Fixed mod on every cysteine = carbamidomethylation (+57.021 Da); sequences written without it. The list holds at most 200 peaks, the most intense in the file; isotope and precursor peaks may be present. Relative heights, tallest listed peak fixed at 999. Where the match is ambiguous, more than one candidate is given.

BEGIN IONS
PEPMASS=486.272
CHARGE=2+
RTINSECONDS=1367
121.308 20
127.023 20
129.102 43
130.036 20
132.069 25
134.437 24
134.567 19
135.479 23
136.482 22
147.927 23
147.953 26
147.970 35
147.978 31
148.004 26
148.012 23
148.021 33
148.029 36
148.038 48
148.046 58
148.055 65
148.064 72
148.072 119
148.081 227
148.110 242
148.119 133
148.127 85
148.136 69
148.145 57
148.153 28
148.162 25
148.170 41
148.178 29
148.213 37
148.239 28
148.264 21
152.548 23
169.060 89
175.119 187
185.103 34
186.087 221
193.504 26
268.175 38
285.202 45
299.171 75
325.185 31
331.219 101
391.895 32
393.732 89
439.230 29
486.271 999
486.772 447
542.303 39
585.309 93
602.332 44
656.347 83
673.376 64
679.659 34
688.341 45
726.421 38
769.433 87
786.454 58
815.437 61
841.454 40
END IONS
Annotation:
486.271  prec(2+)
486.772  prec(2+) isotope
186.087  b2
175.119  y1
331.219  y2
585.309  y5-NH3
393.732  y7(2+)
169.060  b2-NH3
769.433  y7-NH3
656.347  y6-NH3
299.171  b3
673.376  y6
786.454  y7
602.332  y5
Proposed sequence: GQLAAAERR (98%)
Mods: none; Elemental formula: C39H70N16O13; Bond coverage: 5 of 8; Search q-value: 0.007; Neutral mass: 970.529 Da

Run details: Protease: trypsin. The spectra were recorded on Orbitrap Fusion.